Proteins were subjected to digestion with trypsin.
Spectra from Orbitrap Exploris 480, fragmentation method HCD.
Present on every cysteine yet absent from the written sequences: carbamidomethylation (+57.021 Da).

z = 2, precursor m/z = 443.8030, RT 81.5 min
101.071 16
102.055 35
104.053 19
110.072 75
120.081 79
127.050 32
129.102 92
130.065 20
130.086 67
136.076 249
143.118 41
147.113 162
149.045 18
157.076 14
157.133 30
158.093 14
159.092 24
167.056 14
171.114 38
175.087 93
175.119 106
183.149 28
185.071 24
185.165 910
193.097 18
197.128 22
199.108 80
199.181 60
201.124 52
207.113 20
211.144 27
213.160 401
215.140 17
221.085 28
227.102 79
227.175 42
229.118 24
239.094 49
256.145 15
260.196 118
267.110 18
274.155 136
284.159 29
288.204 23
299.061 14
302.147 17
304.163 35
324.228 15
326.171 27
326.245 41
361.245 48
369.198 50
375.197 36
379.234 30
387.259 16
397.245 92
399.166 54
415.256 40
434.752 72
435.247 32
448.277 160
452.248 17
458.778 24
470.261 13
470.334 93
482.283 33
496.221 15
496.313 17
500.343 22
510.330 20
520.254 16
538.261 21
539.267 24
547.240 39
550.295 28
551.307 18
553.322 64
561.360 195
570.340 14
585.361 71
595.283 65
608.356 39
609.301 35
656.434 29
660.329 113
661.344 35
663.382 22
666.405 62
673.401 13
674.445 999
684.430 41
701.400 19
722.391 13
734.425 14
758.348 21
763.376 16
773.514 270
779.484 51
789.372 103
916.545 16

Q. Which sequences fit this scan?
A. IVLLSTIK
How sure: 99%

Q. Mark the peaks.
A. 674.445: y6, 185.165: a2, 213.160: b2, 773.514: y7, 561.360: y5, 147.113: y1, 448.277: y4, 260.196: y2, 129.102: y1-H2O, 130.086: y1-NH3, 199.181: LL-CO internal, 201.124: LS internal, 361.245: y3, 227.175: LL internal, 326.245: b3, 415.256: LLST internal, 656.434: y6-H2O, 197.128: TI-H2O internal, 215.140: TI internal, 387.259: y7²⁺
Probable co-eluting peptide: SPLTAVYGYAER [z=3] - 175.119: y1, 304.163: y2, 375.197: y3, 470.261: b5, 538.261: y4, 595.283: y5, 758.348: y6